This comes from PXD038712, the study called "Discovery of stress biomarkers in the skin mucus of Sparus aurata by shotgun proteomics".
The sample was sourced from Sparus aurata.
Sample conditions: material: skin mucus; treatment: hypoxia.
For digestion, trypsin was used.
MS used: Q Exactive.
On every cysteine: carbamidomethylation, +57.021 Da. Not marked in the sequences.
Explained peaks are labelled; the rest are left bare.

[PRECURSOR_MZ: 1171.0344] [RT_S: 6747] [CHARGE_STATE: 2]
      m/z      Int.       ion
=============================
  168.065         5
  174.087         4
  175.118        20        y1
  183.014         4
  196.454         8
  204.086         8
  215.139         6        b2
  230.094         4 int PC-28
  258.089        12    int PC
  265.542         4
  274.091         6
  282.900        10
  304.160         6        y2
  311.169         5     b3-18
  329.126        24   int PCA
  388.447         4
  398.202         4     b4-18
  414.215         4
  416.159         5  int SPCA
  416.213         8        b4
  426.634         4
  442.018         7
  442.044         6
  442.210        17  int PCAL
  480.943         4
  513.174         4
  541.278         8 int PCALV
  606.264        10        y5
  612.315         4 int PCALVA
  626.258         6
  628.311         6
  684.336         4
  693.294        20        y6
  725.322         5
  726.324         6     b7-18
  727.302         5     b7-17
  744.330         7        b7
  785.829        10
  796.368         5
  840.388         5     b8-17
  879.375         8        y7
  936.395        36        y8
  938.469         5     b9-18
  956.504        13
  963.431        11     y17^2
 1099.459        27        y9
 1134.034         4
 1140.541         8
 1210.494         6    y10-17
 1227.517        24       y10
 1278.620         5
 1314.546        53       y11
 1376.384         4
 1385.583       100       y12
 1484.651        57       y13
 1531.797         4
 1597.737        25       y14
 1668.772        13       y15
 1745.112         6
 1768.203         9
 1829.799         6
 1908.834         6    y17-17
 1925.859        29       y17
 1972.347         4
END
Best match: LTNSPCALVASQYGWSGNMER
Assignment confidence: near certain
Formula: C99H153N29O33S2
Theoretical neutral mass: 2340.0627 Da
Intensity explained: 76%
Backbone bonds with an ion: 15 of 20
Measured neutral mass: 2340.054 Da